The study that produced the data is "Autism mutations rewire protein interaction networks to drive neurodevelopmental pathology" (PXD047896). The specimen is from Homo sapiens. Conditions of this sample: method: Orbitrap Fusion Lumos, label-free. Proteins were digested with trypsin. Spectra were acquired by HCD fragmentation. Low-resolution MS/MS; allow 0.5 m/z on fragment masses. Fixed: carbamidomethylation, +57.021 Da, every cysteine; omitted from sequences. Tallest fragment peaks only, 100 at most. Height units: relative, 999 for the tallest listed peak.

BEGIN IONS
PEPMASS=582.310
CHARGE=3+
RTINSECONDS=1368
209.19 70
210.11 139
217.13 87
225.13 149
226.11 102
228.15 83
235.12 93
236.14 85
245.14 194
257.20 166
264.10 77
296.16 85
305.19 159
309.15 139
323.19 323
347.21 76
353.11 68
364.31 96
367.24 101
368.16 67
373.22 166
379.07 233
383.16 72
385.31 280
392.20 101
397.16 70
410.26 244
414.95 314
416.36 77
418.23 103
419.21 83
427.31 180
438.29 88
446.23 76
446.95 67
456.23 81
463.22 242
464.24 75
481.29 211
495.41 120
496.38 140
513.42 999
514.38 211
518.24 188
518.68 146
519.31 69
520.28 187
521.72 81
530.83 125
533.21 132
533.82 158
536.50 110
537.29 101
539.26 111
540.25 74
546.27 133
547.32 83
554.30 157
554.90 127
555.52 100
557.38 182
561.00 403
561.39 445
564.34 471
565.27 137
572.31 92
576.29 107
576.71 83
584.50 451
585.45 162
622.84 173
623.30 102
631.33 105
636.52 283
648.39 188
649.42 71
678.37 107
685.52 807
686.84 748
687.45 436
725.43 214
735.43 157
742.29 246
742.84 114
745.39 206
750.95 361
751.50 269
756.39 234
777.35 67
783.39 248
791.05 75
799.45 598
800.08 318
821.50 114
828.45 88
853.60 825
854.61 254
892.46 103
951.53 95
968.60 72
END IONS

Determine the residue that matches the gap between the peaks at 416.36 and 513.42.
The residue matching the gap of 97.06 is proline (P), residue mass 97.05.

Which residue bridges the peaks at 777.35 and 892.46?
Spacing 115.11 -> aspartate (D), residue mass 115.03.

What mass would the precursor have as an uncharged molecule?
A neutral mass of 1743.908 Da follows from (m/z − 1.00728) × 3.

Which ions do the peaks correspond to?
513.42 is y4, 853.60 is y8, 685.52 is y6, 686.84 is y12^2+, 799.45 is y14^2+, 584.50 is y5, 750.95 is y13^2+, 636.52 is y11^2+, 854.61 is y8 13C, 379.07 is y7^2+, 514.38 is y4 13C, 245.14 is b2, 427.31 is y8^2+, 373.22 is b3, 585.45 is y5 13C, 496.38 is y4-NH3, 530.83 is b9^2+, 495.41 is b8^2+ or y4-H2O, 892.46 is b7, 217.13 is a2, 456.23 is b4-H2O, 416.36 is y3, 446.23 is a4, 968.60 is y9, 446.95 is b7^2+, 777.35 is b6

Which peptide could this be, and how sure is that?
M[Oxidation]PQTFRDPATAPLRK (0.99)

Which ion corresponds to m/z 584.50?
The ion y5 accounts for m/z 584.50: the last 5 residues (APLRK), charge 1+.

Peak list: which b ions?
b2, b3, b6, b7 and b9.

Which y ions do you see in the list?
y3, y4, y5, y6, y7, y8, y9, y11, y12, y13 and y14.